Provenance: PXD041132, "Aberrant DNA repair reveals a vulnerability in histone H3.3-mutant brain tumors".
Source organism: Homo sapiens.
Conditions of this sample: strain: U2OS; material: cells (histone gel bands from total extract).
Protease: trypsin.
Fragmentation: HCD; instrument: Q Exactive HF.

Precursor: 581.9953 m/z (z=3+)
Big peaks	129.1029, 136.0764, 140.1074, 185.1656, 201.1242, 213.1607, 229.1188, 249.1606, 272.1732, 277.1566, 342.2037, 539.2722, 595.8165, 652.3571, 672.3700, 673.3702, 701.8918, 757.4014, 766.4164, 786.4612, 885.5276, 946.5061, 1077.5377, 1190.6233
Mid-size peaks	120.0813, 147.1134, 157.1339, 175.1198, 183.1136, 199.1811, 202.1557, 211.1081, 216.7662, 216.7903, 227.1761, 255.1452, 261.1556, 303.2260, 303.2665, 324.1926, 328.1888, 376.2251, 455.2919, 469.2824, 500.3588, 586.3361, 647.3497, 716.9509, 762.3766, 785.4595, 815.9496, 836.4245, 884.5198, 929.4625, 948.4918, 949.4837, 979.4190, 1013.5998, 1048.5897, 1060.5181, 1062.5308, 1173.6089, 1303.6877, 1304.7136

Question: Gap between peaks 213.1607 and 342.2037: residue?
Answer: The gap comes to 129.0430. The residue that fits is glutamate (E), residue mass 129.0426.

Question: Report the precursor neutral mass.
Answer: Neutral mass = 3 × (m/z − 1.00728) = 1742.964 Da.

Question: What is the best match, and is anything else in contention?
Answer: IVEVLLMK(+56.03)DRETNK [90%]

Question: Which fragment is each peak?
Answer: 129.1029 y_1-H2O, 147.1134 y_1, 185.1656 a_2, 199.1811 int. LL-CO, 201.1242 int. VE-CO, 211.1081 int. VE-H2O, 213.1607 b_2, 227.1761 int. LL, 229.1188 int. VE, 261.1556 y_2, 324.1926 b_3-H2O, 328.1888 int. VEV, 342.2037 b_3, 539.2722 y_8^2, 595.8165 y_9^2, 647.3497 y_5, 652.3571 y_10^2, 701.8918 y_11^2, 757.4014 y_12-H2O^2, 762.3766 y_6, 766.4164 y_12^2, 815.9496 y_13^2, 946.5061 y_7, 1060.5181 y_8-NH3, 1077.5377 y_8, 1190.6233 y_9

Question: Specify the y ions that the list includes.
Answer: y1, y2, y5, y6, y7, y8, y9, y10, y11, y12 and y13.

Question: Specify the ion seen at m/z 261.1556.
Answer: At m/z 261.1556: y_2, corresponding to the last 2 residues (NK), charge 1+.